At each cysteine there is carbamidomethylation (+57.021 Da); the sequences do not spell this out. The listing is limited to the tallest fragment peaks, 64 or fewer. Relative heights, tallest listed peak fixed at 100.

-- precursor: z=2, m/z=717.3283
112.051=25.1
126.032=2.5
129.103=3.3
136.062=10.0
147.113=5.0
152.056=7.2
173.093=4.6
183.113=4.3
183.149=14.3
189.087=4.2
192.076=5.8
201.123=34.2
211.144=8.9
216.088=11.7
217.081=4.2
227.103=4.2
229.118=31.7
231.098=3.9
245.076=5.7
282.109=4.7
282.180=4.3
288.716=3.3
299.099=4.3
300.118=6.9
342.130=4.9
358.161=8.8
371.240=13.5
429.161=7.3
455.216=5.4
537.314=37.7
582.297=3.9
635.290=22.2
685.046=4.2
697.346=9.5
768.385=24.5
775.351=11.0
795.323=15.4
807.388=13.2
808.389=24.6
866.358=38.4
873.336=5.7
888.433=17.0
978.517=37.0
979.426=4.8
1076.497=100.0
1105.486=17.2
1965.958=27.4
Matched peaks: 371.240 y3 +PVR, 635.290 y5 +PS(ph), 795.323 y6 +C, 866.358 y7 +A, 1076.497 y9 +PI, 229.118 b2 +LD, 358.161 b3 +E, 455.216 b4 +P, 537.314 y5-H3PO4, 697.346 y6-H3PO4, 768.385 y7-H3PO4, 978.517 y9-H3PO4, 201.123 a2, 183.149 int. PI-CO, 211.144 int. PI, 217.081 int. DE-CO, 227.103 int. EP, 245.076 int. DE, 282.180 int. PIA, 342.130 int. DEP
Best hit: LDEPIACPS(ph)PVR (very high, 99%)
Modifications: phosphorylation on S9
Calculated mass: 1432.6422 Da
Matched intensity: 64%
Cleavages seen: 7 of 11
Protein: Inhibitor of growth protein (A0A913XNF2)
Residues: 126-137
Taxon: Exaiptasia diaphana
Precursor neutral mass: 1432.642 Da
Stretches of unproven order: L1-D2, P8-S9, P10-R12

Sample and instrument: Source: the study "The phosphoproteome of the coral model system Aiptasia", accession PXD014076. Sample: Exaiptasia diaphana. Experimental condition: material: whole anemones; extract: TiO2 phosphopeptide enrichment after high pH fractionation. Digestion of the proteins employed trypsin. Note that fragments of known charge are reported as if singly charged.